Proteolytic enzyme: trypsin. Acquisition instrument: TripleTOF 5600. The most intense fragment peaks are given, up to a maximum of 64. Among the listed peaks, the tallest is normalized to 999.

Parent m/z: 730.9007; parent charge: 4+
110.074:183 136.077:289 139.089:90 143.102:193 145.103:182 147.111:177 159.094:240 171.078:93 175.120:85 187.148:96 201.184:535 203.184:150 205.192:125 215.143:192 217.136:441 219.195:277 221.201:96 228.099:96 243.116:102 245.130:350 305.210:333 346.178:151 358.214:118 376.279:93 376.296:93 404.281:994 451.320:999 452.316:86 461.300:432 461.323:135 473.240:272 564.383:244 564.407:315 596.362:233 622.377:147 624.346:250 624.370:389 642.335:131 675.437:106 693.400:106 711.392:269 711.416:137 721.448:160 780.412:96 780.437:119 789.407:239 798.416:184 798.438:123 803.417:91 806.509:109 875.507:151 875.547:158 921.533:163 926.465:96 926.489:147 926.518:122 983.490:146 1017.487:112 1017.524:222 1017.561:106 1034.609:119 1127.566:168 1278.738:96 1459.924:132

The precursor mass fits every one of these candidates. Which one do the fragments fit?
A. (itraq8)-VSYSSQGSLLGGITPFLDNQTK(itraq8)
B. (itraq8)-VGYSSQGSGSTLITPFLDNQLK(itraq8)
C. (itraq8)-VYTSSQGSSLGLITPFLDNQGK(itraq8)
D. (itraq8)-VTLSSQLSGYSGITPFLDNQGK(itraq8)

B fits best. The counts of b and y ions that match are 2 for A, 13 for B, 2 for C and 2 for D.

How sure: very strong
Peaks accounted for:
136.08	immonium Y
217.14	int PF-28
245.13	int PF
346.18	int TPF
358.21	int PFL
376.28	a1
404.28	b1
451.32	y1
461.30	b2
473.24	int PFLD
564.41	y2
596.36	a3
624.37	b3
675.44	y3-17
693.40	b4-18
711.39	b4
780.41	b5-18
798.44	b5
806.51	y4
921.53	y5
926.49	b6
1034.61	y6
1127.57	b9
1278.74	y8